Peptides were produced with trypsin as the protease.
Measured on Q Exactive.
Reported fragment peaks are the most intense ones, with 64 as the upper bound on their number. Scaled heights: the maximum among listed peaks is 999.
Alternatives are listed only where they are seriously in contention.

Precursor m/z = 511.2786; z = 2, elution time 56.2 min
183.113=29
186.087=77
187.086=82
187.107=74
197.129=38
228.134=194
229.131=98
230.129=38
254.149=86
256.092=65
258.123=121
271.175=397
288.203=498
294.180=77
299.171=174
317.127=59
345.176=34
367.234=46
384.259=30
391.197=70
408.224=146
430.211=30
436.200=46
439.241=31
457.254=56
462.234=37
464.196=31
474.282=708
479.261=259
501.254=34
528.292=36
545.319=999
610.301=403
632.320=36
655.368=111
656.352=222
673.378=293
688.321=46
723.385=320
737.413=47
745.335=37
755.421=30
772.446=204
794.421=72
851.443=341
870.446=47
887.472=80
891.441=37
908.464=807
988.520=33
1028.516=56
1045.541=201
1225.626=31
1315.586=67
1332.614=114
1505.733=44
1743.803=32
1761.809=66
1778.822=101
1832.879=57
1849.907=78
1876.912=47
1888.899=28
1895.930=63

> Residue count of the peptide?
10 residues in total.

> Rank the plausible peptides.
IGGALMANFK, probability 99%

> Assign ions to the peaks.
186.087 internal-GGA
228.134 b3
271.175 a4
294.180 y2
299.171 b4
317.127 internal-MAN
391.197 y3-NH3
408.224 y3
430.211 internal-LMAN
462.234 y4-NH3
464.196 internal-MANF
479.261 y4
610.301 y5
723.385 y6
794.421 y7
851.443 y8
891.441 y9-NH3
908.464 y9

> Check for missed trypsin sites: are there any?
No, none.

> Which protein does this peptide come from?
Penicillin-binding protein 1A/1B (ponA, A0A0B6AZ34), residues 134 to 143.

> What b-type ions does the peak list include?
b3 and b4.

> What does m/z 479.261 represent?
m/z 479.261 corresponds to y4, i.e. the last 4 residues (ANFK), charge 1+.